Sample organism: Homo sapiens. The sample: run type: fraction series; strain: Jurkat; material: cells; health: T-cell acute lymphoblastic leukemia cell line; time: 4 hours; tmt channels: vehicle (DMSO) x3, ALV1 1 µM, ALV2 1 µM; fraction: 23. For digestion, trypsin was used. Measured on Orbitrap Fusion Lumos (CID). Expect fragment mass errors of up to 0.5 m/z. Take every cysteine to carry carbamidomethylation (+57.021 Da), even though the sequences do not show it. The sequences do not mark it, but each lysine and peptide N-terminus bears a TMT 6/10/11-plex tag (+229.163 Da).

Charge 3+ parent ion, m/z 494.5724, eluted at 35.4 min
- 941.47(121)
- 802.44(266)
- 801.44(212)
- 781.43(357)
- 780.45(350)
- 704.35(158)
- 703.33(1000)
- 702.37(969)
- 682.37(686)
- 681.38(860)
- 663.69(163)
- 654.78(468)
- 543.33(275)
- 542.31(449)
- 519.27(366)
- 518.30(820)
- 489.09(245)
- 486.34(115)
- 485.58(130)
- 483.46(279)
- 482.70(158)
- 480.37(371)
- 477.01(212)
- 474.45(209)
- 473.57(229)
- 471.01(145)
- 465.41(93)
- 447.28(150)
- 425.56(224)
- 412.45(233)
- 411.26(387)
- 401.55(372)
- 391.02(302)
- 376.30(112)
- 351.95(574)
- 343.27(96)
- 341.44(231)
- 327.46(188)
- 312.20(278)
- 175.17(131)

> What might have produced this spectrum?
  GCAYVCMVHR, very high, 99%

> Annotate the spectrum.
175.17  y1+
312.20  y2+
411.26  y3+
542.31  y4+
702.37  y5+
351.95  y5++
801.44  y6+
401.55  y6++
482.70  y7++
447.28  b2+
681.38  b4+
341.44  b4++
780.45  b5+
391.02  b5++
471.01  b6++
654.78  b9++
518.30  b3+ or y8++

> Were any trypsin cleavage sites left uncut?
No site was missed.